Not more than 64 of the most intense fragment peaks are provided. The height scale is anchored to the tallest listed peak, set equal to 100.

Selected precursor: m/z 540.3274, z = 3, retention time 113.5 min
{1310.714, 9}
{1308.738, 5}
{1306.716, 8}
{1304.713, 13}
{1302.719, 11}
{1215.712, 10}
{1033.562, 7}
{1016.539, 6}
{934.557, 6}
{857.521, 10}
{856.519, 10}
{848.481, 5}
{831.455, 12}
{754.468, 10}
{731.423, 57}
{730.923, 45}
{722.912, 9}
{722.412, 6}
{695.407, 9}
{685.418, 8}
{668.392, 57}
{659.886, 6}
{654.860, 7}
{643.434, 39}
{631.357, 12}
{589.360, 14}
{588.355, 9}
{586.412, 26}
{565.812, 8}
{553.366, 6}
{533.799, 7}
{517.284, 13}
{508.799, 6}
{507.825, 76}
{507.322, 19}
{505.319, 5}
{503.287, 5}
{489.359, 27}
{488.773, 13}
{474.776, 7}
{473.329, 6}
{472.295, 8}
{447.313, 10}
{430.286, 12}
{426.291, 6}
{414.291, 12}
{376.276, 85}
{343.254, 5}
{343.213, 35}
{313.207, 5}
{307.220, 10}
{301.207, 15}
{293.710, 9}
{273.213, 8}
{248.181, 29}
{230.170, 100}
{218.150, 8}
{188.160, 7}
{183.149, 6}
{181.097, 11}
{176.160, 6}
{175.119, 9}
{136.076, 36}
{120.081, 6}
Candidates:
1) (tmt)-AIRDYQGPLK(tmt) (prob. 99%)
Mods: a TMT 6/10/11-plex tag on the N-terminus and a TMT 6/10/11-plex tag on K10; Elemental formula: C68[13C]8H125N17[15N]2O19; Theoretical neutral mass: 1617.9608 Da; Error: -0.3 ppm; Cleavages seen: 8 of 9; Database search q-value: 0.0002
What each peak is: 376.276 -> y1 | 489.359 -> y2 | 586.412 -> y3 | 293.710 -> y3^2 | 643.434 -> y4 | 934.557 -> y6 | 659.886 -> y9^2 | 301.207 -> b1 | 414.291 -> b2 | 685.418 -> b4 | 343.213 -> b4^2 | 848.481 -> b5 | 488.773 -> b6^2 | 1033.562 -> b7 | 517.284 -> b7^2 | 565.812 -> b8^2 | 754.468 -> y5-NH3 | 553.366 -> b3-NH3 | 668.392 -> b4-NH3 | 831.455 -> b5-NH3 | 1016.539 -> b7-NH3 | 273.213 -> a1 | 136.076 -> imm Y | 230.170 -> cleaved tag

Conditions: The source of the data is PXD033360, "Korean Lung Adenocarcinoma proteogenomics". The sample is from Homo sapiens. Sample details: material: lung tissue; clinical group: never-smoker lung adenocarcinoma without EGFR or ALK alteration; extract: tryptic peptides, high-pH reversed-phase fraction, global proteome; fraction: 9. Cleavage enzyme: trypsin. The peptide ions were fragmented by HCD; the mass spectrometer was Q Exactive.